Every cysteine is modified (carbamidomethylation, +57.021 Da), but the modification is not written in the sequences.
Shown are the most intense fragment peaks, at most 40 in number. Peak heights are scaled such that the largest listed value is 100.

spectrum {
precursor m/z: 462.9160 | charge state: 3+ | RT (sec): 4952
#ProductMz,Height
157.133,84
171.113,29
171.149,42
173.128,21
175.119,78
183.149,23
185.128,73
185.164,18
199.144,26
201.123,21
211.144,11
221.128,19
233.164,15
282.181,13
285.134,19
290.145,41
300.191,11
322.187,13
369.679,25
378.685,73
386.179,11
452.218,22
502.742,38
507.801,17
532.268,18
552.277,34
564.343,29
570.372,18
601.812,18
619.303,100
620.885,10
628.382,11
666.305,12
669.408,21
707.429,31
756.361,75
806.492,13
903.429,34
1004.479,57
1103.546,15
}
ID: LAVVTFHSIEDR (confidence 0.99)
Mods: none
Precursor mass error: -3.0 ppm
Share of listed intensity explained: 79%
Cleavages seen: 9 of 11
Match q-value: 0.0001
Protein: Ribosomal RNA small subunit methyltransferase H (rsmH, Q5LU79)
Observed mass: 1385.726 Da
Residues the ladder does not order: L1-A2, I9-E10
Annotated peaks: 175.119 -> y1, 290.145 -> y2, 532.268 -> y4, 619.303 -> y5, 756.361 -> y6, 378.685 -> y6^2+, 903.429 -> y7, 452.218 -> y7^2+, 1004.479 -> y8, 502.742 -> y8^2+, 1103.546 -> y9, 552.277 -> y9^2+, 601.812 -> y10^2+, 185.128 -> b2, 369.679 -> y6-H2O^2+, 157.133 -> a2, 171.113 -> int(AV), 171.149 -> int(VV-CO), 173.128 -> int(VT-CO), 199.144 -> int(VV), 201.123 -> int(VT), 282.181 -> int(VVT-H2O), 285.134 -> int(FH), 300.191 -> int(VVT), 386.179 -> int(TFH)

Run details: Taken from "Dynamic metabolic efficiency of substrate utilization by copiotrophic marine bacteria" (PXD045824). The study's record names Alteromonas macleodii and Ruegeria pomeroyi DSS-3. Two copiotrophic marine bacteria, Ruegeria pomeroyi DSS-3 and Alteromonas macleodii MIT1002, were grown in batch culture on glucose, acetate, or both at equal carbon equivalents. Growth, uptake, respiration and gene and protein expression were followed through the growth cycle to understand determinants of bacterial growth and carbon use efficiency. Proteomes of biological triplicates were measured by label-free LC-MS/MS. Digested with trypsin. Which instrument? Orbitrap Fusion.